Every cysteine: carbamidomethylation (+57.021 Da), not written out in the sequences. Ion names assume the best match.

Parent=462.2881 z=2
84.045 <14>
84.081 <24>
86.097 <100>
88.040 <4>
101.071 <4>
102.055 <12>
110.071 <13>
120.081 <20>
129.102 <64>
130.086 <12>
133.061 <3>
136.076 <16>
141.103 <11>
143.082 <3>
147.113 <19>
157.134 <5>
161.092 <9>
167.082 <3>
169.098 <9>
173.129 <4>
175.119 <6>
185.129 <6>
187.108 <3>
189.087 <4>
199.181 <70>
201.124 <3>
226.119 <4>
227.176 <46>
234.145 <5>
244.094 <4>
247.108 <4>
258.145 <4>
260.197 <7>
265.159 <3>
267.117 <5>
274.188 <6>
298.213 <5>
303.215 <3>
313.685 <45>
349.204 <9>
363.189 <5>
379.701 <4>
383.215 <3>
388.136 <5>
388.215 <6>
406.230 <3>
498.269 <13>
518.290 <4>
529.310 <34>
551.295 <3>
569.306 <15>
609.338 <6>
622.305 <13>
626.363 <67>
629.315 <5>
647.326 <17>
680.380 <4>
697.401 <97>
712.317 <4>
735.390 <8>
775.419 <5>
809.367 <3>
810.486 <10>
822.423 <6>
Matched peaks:
y1	147.113
y2	260.197
y4	569.306
y5	697.401
y5 2+	349.204
y6	810.486
b2	227.176
y1-H2O	129.102
y1-NH3	130.086
y4-H2O	551.295
y5-NH3	680.380
a2	199.181
imm K-NH3	84.081
imm L/I	86.097
Best hit: IIKKT[Phospho]LK (prob. 99%)
PTMs: phosphorylation on T5; Monoisotopic mass: 922.5617 Da; Precursor mass error: -0.0 ppm; Explained intensity: 51%; Neutral mass: 922.562 Da; Residues whose order the peaks leave open: K4-T5

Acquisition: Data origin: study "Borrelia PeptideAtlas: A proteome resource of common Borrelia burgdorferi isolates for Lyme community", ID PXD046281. The sample analysed here came from Borreliella burgdorferi. Conditions of this sample: run type: fraction series; strain: B31-5A4; extract: total proteome, high pH reversed-phase fractionation; fraction: fraction 5.